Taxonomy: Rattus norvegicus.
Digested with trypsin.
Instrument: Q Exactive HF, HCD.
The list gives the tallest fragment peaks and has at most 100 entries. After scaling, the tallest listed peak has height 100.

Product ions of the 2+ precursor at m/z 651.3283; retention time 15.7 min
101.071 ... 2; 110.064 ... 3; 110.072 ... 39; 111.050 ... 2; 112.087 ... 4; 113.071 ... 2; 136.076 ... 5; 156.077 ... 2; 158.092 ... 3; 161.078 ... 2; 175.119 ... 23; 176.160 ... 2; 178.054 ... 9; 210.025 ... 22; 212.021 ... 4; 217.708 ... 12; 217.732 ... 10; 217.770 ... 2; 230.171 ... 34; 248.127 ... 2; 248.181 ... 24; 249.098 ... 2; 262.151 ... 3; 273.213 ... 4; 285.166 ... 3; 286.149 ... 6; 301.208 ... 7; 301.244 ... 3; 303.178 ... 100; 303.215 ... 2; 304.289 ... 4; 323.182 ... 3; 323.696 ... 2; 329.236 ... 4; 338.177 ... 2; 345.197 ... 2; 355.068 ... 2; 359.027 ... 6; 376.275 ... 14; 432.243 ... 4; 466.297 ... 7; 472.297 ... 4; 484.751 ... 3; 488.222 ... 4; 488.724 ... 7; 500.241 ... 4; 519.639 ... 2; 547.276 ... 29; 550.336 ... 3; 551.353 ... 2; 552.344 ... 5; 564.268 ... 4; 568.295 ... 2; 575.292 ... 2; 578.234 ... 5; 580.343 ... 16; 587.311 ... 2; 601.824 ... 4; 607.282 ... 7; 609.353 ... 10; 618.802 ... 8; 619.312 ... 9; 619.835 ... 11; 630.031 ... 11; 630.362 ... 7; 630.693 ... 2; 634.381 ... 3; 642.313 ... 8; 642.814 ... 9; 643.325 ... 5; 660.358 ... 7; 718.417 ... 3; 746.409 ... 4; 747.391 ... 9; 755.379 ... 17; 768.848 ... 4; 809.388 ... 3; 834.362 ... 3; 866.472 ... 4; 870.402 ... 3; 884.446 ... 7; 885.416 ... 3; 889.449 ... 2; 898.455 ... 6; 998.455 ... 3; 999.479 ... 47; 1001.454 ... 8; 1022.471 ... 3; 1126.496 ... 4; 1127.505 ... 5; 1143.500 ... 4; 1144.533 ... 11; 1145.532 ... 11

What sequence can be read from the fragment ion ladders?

For the precursor at m/z 651.3283 in charge state 2+, the neutral mass is 1300.642 Da.

From a start of water plus a proton (19.018), the y ions read from the C-terminal end:
y1 175.119: +156.101 = R
y2 303.178: +128.059 = Q
y(n) 755.379: +452.201 = an open gap
y(n) 870.402: +115.023 = D
y(n) 1001.454: +131.052 = M
Difference between MH+ and the last y ion: 300.20 = A with the terminal +229.16

b series, reading in from the N-terminus, initial value a proton (1.007):
b1 301.208: +300.201 = A with the terminal +229.16
b2 432.243: +131.035 = M
b3 547.276: +115.033 = D
b4 660.358: +113.082 = L/I
b5 747.391: +87.033 = S
b6 884.446: +137.055 = H
b7 999.479: +115.033 = D
How far from the last b ion to MH+ minus water? 284.16 = a gap (could be Q + R, in either order)

Matched to [+229.1629]-AMDLSHDQR, 1300.640 Da calc. The steps do not tell L from I, so the letters chosen there are not shown by the ladders.

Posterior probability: 99%
Fragment assignments: Imm-Q = 101.071, Imm-H = 110.072, Imm-R-NH3 = 112.087, y1-NH3 = 158.092, y1 = 175.119, whole tag = 230.171, a1 = 273.213, y2-H2O = 285.166, y2-NH3 = 286.149, b1 = 301.208, y2 = 303.178, b2 = 432.243, b7^2+ = 500.241, b3 = 547.276, b8^2+ = 564.268, precursor-H2O^2+ = 642.313, precursor-NH3^2+ = 642.814, b4 = 660.358, b5 = 747.391, y6 = 755.379, y7 = 870.402, b6 = 884.446, b7 = 999.479, y8 = 1001.454